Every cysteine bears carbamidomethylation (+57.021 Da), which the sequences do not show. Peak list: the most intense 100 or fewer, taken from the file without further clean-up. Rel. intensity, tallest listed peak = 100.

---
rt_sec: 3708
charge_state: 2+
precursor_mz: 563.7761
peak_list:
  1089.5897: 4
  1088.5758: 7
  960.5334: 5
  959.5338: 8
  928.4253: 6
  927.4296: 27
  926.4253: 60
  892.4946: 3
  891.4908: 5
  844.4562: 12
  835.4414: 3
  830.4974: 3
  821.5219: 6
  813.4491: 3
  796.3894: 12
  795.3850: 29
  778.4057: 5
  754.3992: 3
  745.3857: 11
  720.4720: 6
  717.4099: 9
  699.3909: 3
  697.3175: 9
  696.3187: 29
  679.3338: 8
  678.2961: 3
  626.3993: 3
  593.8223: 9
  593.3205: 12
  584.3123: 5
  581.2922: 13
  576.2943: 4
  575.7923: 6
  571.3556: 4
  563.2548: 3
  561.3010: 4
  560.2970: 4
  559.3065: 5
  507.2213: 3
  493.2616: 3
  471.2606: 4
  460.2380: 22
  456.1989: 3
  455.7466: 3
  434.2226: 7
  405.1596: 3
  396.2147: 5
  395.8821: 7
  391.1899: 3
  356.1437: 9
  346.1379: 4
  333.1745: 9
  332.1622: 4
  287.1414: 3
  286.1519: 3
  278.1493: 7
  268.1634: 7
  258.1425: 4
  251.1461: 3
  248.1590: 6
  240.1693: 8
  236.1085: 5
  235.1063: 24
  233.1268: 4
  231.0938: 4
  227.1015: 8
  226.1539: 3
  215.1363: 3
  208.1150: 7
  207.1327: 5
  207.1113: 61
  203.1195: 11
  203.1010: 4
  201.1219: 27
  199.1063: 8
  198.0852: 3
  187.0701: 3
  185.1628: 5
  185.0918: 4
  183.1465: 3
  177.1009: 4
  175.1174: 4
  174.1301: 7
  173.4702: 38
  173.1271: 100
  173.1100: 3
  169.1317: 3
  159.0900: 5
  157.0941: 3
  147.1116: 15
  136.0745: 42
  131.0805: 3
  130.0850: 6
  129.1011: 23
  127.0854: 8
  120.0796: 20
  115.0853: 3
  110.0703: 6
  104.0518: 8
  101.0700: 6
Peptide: SIMVDFTGEK
Chance of being right: 99%
Other possibilities: none
Mods: none
Theoretical neutral mass: 1125.5376 Da
Order not shown by the fragments: S1-I2, G8-E9
Annotation: 104.0518 is imm M, 120.0796 is imm F, 129.1011 is y1-18, 130.0850 is y1-17, 147.1116 is y1, 173.1271 is a2, 174.1301 is a2 M+1, 201.1219 is b2, 258.1425 is y2-18, 332.1622 is b3, 333.1745 is y3, 434.2226 is y4, 581.2922 is y5, 678.2961 is y6-18, 696.3187 is y6, 697.3175 is y6 M+1, 795.3850 is y7, 796.3894 is y7 M+1, 926.4253 is y8, 927.4296 is y8 M+1, 928.4253 is y8 M+2

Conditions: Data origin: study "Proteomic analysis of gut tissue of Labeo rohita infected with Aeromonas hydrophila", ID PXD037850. The analysed material came from Labeo rohita. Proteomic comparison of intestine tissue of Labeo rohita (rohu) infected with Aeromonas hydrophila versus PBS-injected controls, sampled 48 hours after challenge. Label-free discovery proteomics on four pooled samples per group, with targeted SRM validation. The sample: material: intestine tissue; treatment: vehicle (PBS injection); time: 48 hours post infection. Cleavage enzyme: trypsin. The instrument in this experiment was Orbitrap Fusion; ions were fragmented by HCD.